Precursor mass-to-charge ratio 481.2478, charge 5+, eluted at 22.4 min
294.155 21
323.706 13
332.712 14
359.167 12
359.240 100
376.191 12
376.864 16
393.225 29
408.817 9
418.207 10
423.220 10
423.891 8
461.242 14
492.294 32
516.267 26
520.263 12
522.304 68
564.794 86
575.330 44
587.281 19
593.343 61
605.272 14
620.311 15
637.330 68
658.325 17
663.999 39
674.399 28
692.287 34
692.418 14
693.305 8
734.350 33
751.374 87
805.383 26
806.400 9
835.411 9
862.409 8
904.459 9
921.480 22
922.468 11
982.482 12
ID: ELGLSDRVEFQPPVHHDDLAK
Probability: 90%
Other possibilities: nothing close
Precursor error: -0.0 ppm
Intensity explained: 23%
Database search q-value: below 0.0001
Precursor neutral mass: 2401.203 Da
Order not shown by the fragments: E1-L4, S5-Q11, P13-V14, D17-K21
Fragment ions:
y10 2+: 564.794
y17 3+: 663.999
y9 2+: 516.267
b16 2+: 921.480
y10 3+: 376.864
y11-NH3 2+: 620.311
internal-SDR: 359.167
b9-NH3: 982.482
y7 2+: 418.207
y7: 835.411
Further peaks fit a co-eluting peptide: GVHVVTVNDYLAR, charge 3, m/z 481.60; its peaks: b3 294.155, y3 359.240, b4 393.225, b5 492.294, y4 522.304, b6 593.343, y5 637.330, y6 751.374

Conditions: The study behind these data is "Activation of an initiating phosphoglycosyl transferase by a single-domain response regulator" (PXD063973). The origin of the sample is Myxococcus xanthus DK 1622. Experimental condition: strain: DK1622 background; material: cells. Digested with trypsin. The instrument was Orbitrap Exploris 480, and the fragmentation method was HCD.